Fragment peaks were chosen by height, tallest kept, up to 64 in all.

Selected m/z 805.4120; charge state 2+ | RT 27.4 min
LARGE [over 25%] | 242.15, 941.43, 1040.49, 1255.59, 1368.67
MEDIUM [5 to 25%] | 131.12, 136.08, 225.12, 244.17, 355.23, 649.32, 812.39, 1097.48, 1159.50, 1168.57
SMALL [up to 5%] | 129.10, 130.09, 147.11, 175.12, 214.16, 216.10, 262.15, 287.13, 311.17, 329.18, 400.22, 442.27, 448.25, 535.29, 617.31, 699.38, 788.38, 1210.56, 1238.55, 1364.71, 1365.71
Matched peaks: y1 +R (175.12), y2 +S (262.15), y4 +SV (448.25), y5 +S (535.29), y6 +N (649.32), y7 +Y (812.39), y8 +E (941.43), y9 +V (1040.49), y10 +Q (1168.57), y11 +S (1255.59), y12 +I (1368.67), b2 +LQ (242.15), b3 +I (355.23), b4 +S (442.27), y11-NH3 (1238.55), b2-NH3 (225.12), a2 (214.16), internal SQ (216.10), internal QIS-H2O (311.17), internal QIS (329.18), immonium Y (136.08)
ID: LQISQVEYNSSVSR
Chance of being right: 0.99
Other possibilities: -
Modified residues: none | Molecular formula: C68H112N20O25 | Theoretical neutral mass: 1608.8107 Da | Mass error: -0.8 ppm | Explained intensity: 82% | Backbone bonds with an ion: 11 of 13 | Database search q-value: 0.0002 | Residues whose order the peaks leave open: L1-Q2, S11-V12

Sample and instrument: The digestion used trypsin. The mass spectrometer was Q Exactive Plus.